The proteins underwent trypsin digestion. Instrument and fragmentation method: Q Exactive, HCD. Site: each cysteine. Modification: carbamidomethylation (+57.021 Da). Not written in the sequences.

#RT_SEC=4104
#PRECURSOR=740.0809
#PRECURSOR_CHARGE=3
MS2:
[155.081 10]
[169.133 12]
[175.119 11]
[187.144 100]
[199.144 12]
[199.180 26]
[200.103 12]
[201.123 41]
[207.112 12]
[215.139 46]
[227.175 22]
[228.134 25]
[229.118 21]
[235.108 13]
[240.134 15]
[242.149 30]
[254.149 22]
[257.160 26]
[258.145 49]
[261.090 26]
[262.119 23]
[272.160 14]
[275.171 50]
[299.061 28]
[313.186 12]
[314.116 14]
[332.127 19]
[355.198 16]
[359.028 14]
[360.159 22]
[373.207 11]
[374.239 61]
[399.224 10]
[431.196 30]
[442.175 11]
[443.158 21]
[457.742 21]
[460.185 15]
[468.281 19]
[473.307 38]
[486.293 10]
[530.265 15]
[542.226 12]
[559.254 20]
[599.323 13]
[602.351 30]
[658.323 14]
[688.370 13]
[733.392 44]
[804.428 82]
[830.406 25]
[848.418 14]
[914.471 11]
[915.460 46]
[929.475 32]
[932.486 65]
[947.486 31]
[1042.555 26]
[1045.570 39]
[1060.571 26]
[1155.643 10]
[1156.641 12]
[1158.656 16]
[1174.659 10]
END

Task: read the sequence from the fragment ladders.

A neutral mass of 2217.221 Da follows from the precursor at m/z 740.0809 with charge 3+.

y ions read from the C-terminal end; the starting point is water plus a proton (19.018):
y2 275.171: +256.153 = a mass that would fit K + Q
y3 374.239: +99.068 = V
y4 473.307: +99.068 = V
y5 602.351: +129.044 = E
y6 733.392: +131.041 = M
y7 804.428: +71.036 = A
y8 932.486: +128.058 = Q
y9 1045.570: +113.084 = L/I
y10 1158.656: +113.086 = L/I
Spacing between the final y ion and MH+: 1059.57 = an open gap

Beginning at a proton (1.007), read the b ions from the N-terminus:
b2 215.139: +214.132 = a mass that would fit L/I + T
b3 272.160: +57.021 = G
b4 373.207: +101.047 = T
b5 486.293: +113.086 = L/I
b? 848.418: +362.125 = an open gap
b? 947.486: +99.068 = V
b? 1060.571: +113.085 = L/I

From these steps alone: <gap 214.132>GTL<gap 362.125>VLLLQAMEVV<gap 256.153>. L = Leu or Ile.

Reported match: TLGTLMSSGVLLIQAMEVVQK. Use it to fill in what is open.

Gap 214.132 -> TL (214.132)
Gap 362.125 -> MSSG (362.126)
Gap 256.153 -> QK (256.154)
The peptide's calculated mass is 2217.211 Da.

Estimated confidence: secure
Peak labels: y2+ +QK 275.171, y3+ +V 374.239, y4+ +V 473.307, y5+ +E 602.351, y6+ +M 733.392, y7+ +A 804.428, y8+ +Q 932.486, y9+ +I 1045.570, y10+ +L 1158.656, b2+ +TL 215.139, b3+ +G 272.160, b4+ +T 373.207, b5+ +L 486.293, b9+ 848.418, b10+ +V 947.486, b11+ +L 1060.571, y2-H2O+ 257.160, y2-NH3+ 258.145, y8-H2O+ 914.471, y8-NH3+ 915.460, y8-H2O++ 457.742, b3-H2O+ 254.149, b4-H2O+ 355.198, b5-H2O+ 468.281, b6-H2O+ 599.323, b9-H2O+ 830.406, b10-H2O+ 929.475, b11-H2O+ 1042.555, b12-H2O+ 1155.643, a2+ 187.144, int(VV) 199.144, int(LL-CO) 199.180, int(QA) 200.103, int(EV-CO) 201.123, int(LL) 227.175, int(VQ) 228.134, int(EV) 229.118, int(IQ) 242.149, int(ME) 261.090, int(IQA) 313.186, int(AME-H2O) 314.116, int(AME) 332.127, int(MEV) 360.159, int(AMEV) 431.196, int(QAME) 460.185, b12-H2O+ M+1 1156.641